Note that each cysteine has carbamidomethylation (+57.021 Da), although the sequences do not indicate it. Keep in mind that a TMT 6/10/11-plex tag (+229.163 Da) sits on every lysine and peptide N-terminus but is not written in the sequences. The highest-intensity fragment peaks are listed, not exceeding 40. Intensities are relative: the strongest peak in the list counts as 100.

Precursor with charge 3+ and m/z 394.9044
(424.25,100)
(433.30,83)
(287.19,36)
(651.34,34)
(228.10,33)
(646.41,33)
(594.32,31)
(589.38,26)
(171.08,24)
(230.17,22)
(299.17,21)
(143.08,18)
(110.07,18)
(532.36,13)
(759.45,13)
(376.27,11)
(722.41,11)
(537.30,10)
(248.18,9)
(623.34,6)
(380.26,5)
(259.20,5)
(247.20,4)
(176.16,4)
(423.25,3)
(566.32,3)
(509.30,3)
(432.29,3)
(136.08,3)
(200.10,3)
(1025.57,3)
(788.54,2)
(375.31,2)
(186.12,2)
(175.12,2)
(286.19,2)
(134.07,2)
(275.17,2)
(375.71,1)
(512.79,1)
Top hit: GHP[Oxidation]GGVGK
Posterior probability: 90%
Chemical formula: C46[13C]8H89N13[15N]2O14
Theoretical neutral mass: 1181.6923 Da
Precursor error: -0.7 ppm
Share of listed intensity explained: 86%
Bonds covered: 7 of 7
Measured neutral mass: 1181.691 Da
Stretches of unproven order: none
Peak assignments:
(424.25,100) [b2]
(433.30,83) [y2]
(287.19,36) [b1]
(651.34,34) [b5]
(228.10,33) [internal P[Oxidation]GG]
(646.41,33) [y5]
(594.32,31) [b4]
(589.38,26) [y4]
(171.08,24) [internal P[Oxidation]G]
(230.17,22) [tag ion]
(299.17,21) [?]
(143.08,18) [internal P[Oxidation]G-CO]
(110.07,18) [imm(H)]
(532.36,13) [y3]
(759.45,13) [y6]
(376.27,11) [y1]
(722.41,11) [?]
(537.30,10) [b3]
(248.18,9) [?]
(623.34,6) [a5]
(380.26,5) [?]
(259.20,5) [a1]
(247.20,4) [?]
(176.16,4) [?]
(423.25,3) [?]
(566.32,3) [a4]
(509.30,3) [a3]
(432.29,3) [?]
(136.08,3) [?]
(200.10,3) [?]
(1025.57,3) [?]
(788.54,2) [?]
(375.31,2) [?]
(186.12,2) [?]
(175.12,2) [?]
(286.19,2) [?]
(134.07,2) [?]
(275.17,2) [?]
(375.71,1) [b6++]
(512.79,1) [?]

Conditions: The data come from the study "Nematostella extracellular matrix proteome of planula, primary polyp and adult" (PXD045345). The origin of the sample is Nematostella vectensis. The proteins had been digested by trypsin. Instrument of acquisition: Q Exactive.